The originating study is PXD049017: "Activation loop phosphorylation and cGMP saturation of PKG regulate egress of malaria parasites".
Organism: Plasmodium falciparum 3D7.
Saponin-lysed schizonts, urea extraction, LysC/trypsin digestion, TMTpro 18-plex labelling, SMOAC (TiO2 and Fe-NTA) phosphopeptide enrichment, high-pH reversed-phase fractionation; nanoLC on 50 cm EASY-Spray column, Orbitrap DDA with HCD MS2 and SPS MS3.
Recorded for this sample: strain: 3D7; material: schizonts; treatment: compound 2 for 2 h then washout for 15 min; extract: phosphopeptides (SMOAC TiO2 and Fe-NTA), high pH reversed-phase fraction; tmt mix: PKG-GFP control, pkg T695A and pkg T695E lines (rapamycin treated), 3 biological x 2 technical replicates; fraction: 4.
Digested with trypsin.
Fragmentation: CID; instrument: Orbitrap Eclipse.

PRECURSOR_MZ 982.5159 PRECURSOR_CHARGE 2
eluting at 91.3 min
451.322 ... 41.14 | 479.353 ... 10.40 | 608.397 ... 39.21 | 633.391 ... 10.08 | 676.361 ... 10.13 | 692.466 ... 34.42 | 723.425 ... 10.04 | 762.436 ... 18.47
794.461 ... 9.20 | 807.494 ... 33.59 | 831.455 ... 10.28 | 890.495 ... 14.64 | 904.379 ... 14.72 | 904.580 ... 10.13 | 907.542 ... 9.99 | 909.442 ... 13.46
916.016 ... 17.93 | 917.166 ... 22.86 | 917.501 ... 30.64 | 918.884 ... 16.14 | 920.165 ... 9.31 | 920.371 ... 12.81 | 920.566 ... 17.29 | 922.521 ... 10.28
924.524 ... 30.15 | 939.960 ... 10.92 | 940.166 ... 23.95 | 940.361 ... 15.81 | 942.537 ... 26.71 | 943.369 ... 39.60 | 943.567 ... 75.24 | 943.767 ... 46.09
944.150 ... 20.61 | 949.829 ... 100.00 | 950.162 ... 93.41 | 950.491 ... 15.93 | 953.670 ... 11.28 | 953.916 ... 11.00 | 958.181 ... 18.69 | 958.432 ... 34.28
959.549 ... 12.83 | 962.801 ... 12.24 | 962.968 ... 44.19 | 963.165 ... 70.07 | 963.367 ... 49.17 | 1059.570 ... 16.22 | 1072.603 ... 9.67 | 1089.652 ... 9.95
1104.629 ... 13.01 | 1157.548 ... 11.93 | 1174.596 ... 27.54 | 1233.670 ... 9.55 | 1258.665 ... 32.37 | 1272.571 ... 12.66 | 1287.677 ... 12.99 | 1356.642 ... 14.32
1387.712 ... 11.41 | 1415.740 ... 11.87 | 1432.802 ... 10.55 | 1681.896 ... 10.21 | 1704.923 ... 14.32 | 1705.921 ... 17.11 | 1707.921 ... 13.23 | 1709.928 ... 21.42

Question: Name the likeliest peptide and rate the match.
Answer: [+304.2071]-TNLES[+79.9663]IDDIQK[+304.2071] (prob. 99%)

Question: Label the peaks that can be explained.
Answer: 451.322 = y_1 | 633.391 = b_3 | 692.466 = y_3 | 762.436 = b_4 | 807.494 = y_4 | 831.455 = b_5-H3PO4 | 922.521 = y_5 | 1059.570 = b_7-H3PO4 | 1104.629 = y_7-H3PO4 | 1157.548 = b_7 | 1174.596 = b_8-H3PO4 | 1233.670 = y_8-H3PO4 | 1272.571 = b_8 | 1287.677 = b_9-H3PO4 | 1415.740 = b_10-H3PO4

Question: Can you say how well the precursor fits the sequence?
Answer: Using the theoretical m/z of 982.5153, one obtains an error of +0.6 ppm.

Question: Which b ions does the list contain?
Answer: b3, b4, b7 and b8.

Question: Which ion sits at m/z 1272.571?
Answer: Assignment for m/z 1272.571: b_8, i.e. the first 8 residues (TNLESIDD), charge 1+.